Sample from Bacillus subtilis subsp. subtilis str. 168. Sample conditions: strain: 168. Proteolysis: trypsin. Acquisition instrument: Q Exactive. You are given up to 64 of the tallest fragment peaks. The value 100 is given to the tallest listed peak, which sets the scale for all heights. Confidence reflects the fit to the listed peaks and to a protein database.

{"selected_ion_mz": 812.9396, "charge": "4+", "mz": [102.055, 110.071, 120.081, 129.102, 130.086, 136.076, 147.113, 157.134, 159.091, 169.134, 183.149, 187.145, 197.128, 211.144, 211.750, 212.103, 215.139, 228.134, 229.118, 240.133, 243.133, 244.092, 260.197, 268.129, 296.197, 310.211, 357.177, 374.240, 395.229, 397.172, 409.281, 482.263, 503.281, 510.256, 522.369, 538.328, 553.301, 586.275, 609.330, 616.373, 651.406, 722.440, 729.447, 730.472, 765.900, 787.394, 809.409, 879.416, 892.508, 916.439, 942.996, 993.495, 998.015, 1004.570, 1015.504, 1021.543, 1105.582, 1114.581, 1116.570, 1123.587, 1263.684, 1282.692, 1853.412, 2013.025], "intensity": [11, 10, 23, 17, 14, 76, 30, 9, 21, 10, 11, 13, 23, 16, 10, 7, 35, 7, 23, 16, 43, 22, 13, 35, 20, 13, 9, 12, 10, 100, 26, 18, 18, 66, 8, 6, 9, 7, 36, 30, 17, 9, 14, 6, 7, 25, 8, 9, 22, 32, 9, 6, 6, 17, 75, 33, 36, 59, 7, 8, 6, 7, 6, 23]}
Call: IPVVLEAGDQTIELAGLHEELEYLLENIK
Confidence in the match: 99%
Alternative assignments: none
Precursor error: +2.0 ppm; Explained intensity: 44%; Cleavages seen: 17 of 28; Protein match: UPF0738 protein YjbL (yjbL, O31610); Protein's organism: Bacillus subtilis
Ions assigned: 147.113 = y1; 260.197 = y2; 374.240 = y3; 503.281 = y4; 616.373 = y5; 729.447 = y6; 892.508 = y7; 1021.543 = y8; 1263.684 = y10; 2013.025 = y17; 211.144 = b2; 310.211 = b3; 409.281 = b4; 522.369 = b5; 651.406 = b6; 722.440 = b7; 1123.587 = b11; 1114.581 = b21++; 129.102 = y1-H2O; 130.086 = y1-NH3; 998.015 = y17-H2O++; 1105.582 = b11-H2O; 183.149 = a2; 244.092 = AGD internal; 296.197 = PVV internal; 357.177 = LEN internal; 102.055 = imm. E; 110.071 = imm. H; 136.076 = imm. Y